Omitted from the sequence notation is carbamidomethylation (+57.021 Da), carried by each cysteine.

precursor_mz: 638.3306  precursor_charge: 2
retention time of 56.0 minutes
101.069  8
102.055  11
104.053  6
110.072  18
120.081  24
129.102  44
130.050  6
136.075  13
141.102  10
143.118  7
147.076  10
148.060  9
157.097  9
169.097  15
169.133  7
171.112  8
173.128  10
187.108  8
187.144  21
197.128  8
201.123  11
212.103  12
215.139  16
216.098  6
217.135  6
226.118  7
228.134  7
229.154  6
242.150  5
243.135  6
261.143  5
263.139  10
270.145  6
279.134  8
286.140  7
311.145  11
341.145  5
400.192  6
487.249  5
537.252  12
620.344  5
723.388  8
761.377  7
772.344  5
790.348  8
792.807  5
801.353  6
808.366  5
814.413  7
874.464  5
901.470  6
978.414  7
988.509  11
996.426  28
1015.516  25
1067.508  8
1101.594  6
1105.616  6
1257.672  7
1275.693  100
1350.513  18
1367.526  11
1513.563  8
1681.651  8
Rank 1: SSLNLRETNLE
Posterior probability: 0.90
Modifications: none | Chemical formula: C52H90N16O21 | Theoretical neutral mass: 1274.6466 Da | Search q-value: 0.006 | Protein match: Vimentin (Vim, P20152) | Protein positions: 419-429 | Taxon: Mus musculus | Measured neutral mass: 1274.647 Da
Assignments: [(1015.52, "b9"), (102.06, "Imm-E"), (988.51, "y8"), (147.08, "a2"), (148.06, "y1"), (761.38, "y6"), (901.47, "b8"), (270.15, "b3-18"), (130.05, "y1-18"), (243.14, "y2-18"), (1101.59, "y9"), (261.14, "y2"), (874.46, "y7")]

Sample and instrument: Material from Mus musculus was analysed. Enzyme field: none; sample not digested. Spectra from Q Exactive.